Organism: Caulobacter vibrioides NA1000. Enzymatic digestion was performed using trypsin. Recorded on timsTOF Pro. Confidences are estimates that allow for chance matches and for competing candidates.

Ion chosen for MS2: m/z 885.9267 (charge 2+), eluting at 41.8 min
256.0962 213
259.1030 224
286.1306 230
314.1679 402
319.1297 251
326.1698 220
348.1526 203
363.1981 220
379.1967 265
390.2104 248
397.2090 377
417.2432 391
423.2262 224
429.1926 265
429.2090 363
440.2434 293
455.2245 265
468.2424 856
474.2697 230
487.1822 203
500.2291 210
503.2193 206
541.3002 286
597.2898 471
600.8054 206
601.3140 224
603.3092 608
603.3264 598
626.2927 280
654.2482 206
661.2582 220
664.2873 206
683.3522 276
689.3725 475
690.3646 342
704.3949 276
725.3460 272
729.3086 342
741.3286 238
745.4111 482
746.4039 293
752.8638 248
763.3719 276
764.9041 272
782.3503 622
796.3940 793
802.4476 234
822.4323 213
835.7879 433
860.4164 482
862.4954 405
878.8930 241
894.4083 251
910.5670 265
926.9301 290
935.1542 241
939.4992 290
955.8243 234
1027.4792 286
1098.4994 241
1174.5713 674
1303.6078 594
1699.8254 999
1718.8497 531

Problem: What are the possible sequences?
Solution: {"APDLAEWQDAAWIER": "confident, 99%"}

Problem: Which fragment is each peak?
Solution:
  417.24 y3
  603.33 y4
  745.41 y6
  860.42 y7
  1174.57 y9
  1303.61 y10
  1699.83 y14
  397.21 b4
  468.24 b5
  597.29 b6
  379.20 b4-18
  894.41 b8-17
  326.17 PDL internal